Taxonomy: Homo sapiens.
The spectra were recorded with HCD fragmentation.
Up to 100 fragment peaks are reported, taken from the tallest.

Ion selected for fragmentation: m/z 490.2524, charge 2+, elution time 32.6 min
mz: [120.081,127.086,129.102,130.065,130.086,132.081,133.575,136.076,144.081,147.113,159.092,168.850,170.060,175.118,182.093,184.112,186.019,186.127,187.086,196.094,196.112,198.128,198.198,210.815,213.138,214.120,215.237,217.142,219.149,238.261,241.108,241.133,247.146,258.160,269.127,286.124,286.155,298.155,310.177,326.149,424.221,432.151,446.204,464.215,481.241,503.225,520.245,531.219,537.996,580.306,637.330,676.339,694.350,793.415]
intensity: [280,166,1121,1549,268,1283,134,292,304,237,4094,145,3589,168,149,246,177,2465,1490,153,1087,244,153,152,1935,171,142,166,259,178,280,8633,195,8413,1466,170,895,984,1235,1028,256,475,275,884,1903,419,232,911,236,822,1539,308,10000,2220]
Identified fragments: {"y1-H2O": 129.102, "y1-NH3": 130.086, "immonium Y": 136.076, "y1": 147.113, "immonium W": 159.092, "internal-VGG": 214.120, "a2": 258.160, "b2": 286.155, "y2": 310.177, "y3": 424.221, "y4-NH3": 464.215, "y4": 481.241, "y5": 580.306, "y6": 637.330, "y7": 694.350, "y8": 793.415}
Best hit: WVGGVGNYK
Assignment confidence: 99%
Lower-ranked matches: none found
Precursor error: -2.1 ppm
Backbone bonds with an ion: 8 of 8
Source protein: Branched-chain-amino-acid aminotransferase, mitochondrial (BCAT2, O15382)
Taxon: Homo sapiens